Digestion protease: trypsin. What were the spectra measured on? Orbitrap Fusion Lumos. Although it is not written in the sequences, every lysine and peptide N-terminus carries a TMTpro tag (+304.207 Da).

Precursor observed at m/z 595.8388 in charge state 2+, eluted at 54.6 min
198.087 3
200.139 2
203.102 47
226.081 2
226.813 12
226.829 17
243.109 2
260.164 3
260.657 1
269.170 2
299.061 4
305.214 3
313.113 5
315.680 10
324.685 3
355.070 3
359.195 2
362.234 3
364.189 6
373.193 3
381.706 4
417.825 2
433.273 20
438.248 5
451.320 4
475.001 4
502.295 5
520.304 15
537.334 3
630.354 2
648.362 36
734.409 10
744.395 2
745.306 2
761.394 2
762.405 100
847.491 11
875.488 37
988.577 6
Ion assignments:
203.102	y2
362.234	b1
433.273	b2
520.304	b3
648.362	b4
762.405	b5
875.488	b6
988.577	b7
502.295	b3-H2O
630.354	b4-H2O
744.395	b5-H2O
734.409	a5
847.491	a6
243.109	internal-QN
305.214	whole tag
Peptide matches: {"GASQNIIPS": "99%"}
Modifications: only the fixed ones; Formula: C45[13C]7H88N12[15N]2O17; Theoretical neutral mass: 1189.6627 Da; Precursor error: +0.3 ppm; Intensity explained: 75%; Bonds covered: 7 of 8; Neutral mass: 1189.663 Da; Specificity: one end was not made by the enzyme